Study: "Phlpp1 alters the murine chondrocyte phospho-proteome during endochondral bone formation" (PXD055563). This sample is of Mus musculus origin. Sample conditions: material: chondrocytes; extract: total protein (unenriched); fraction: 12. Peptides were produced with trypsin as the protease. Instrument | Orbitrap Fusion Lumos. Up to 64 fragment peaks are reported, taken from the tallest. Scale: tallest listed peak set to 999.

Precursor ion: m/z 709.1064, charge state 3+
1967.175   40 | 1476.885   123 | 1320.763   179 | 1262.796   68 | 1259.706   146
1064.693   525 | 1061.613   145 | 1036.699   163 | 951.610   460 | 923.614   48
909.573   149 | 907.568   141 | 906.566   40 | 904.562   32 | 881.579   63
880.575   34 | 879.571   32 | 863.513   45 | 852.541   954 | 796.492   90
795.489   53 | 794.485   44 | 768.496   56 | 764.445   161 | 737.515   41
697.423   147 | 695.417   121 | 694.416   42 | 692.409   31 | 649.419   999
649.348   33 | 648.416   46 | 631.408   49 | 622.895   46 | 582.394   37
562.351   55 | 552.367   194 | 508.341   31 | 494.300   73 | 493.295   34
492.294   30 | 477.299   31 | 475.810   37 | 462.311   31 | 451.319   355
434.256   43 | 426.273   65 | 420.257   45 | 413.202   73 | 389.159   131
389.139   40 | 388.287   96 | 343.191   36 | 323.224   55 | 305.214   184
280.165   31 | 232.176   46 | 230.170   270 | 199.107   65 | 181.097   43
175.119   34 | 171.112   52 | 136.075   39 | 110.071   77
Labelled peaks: 451.319 = y1 | 552.367 = y2 | 649.419 = y3 | 764.445 = y4 | 863.513 = y5 | 1061.613 = y7 | 737.515 = b1 | 852.541 = b2 | 951.610 = b3 | 1064.693 = b4 | 1262.796 = b6 | 1476.885 = b8 | 631.408 = y3-H2O | 622.895 = b6-H2O(2+) | 923.614 = a3 | 1036.699 = a4 | 171.112 = internal-PT-CO | 181.097 = internal-PT-H2O | 199.107 = internal-PT | 413.202 = internal-PTVD | 305.214 = cleaved tag
What it could be:
1. [TMTpro]-K[TMTpro]DVLPTVDPTK[TMTpro] (prob. 99%)
Mods: a TMTpro tag on the N-terminus, a TMTpro tag on K1 and a TMTpro tag on K11
Formula: C78[13C]21H168N16[15N]6O27
Calculated monoisotopic mass: 2124.2976 Da
Precursor mass error: -0.1 ppm
Intensity explained: 62%
Cleavages seen: 9 of 10
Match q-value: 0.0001
Neutral mass: 2124.297 Da